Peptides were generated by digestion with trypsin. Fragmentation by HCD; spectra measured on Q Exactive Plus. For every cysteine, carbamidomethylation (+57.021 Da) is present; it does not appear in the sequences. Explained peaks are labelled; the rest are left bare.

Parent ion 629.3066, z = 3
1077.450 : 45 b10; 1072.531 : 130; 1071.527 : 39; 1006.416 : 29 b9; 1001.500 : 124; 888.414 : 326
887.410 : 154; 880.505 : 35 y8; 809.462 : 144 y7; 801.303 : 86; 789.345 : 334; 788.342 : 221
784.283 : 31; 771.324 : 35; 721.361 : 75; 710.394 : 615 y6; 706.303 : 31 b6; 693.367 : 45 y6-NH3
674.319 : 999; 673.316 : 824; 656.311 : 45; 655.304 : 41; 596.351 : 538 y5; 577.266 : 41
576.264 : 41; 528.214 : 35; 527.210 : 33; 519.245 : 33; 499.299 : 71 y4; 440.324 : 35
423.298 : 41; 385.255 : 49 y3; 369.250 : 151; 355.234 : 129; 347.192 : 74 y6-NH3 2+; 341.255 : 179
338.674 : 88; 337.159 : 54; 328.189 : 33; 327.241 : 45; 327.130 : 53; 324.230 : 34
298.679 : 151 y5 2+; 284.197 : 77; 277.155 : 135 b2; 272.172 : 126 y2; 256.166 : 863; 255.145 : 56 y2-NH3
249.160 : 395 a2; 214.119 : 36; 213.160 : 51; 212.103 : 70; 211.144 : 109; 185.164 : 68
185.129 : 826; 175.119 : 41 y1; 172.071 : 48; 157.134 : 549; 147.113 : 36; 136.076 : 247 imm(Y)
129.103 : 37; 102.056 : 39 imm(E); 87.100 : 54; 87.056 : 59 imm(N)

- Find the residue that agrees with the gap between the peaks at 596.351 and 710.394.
  The spacing comes out at 114.043. That corresponds to asparagine (N), residue mass 114.043.

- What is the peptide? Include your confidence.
  YIAEDNEGNAVNPNLPR [almost certain, 99%]
Another precursor seems to contribute: LAALVDPGGDAEK (2+), giving 147.113 is y1, 185.129 is b2, 256.166 is b3, 369.250 is b4, 519.245 is y5, 576.264 is y6, 673.316 is y7, 788.342 is y8, 887.410 is y9, 1071.527 is y11